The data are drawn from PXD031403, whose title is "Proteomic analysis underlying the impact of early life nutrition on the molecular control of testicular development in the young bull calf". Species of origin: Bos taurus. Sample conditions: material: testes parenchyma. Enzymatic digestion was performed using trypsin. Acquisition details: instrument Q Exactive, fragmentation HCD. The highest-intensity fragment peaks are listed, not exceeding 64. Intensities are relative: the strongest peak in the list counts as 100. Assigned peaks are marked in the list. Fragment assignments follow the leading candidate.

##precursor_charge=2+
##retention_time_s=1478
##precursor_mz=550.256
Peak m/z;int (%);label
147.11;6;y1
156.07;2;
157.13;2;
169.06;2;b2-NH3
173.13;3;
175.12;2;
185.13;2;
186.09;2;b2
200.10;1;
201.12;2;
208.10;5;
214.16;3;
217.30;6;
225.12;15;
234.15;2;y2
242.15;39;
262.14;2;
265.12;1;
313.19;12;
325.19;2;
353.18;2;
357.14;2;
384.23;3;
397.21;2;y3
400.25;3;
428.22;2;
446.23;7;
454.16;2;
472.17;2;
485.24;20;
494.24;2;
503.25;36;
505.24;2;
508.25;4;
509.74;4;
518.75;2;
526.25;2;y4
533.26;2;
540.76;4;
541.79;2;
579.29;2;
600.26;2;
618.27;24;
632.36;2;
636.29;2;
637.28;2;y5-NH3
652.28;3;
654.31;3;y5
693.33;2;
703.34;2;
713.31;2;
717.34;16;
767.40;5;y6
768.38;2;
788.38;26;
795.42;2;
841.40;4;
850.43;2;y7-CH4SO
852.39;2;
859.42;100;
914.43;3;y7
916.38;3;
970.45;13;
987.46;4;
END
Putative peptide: ANM[Oxidation]LQEYSK (0.90)
Modifications: oxidation on M3
Elemental formula: C46H74N12O17S
Theoretical neutral mass: 1098.5016 Da
Share of listed intensity explained: 7%
Bonds covered: 7 of 8
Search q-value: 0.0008
Source protein: Zinc finger protein 148 (ZNF148, Q3Y4E1)
Organism: Bos taurus
Order taken from the database: A1-N2
Probable second peptide in the scan: LQAAVDGPSDK, 2+, precursor 550.78. Ions: 242.15 [b2], 262.14 [y2], 313.19 [b3], 384.23 [b4], 446.23 [y4], 503.25 [y5], 618.27 [y6], 717.34 [y7], 788.38 [y8], 859.42 [y9]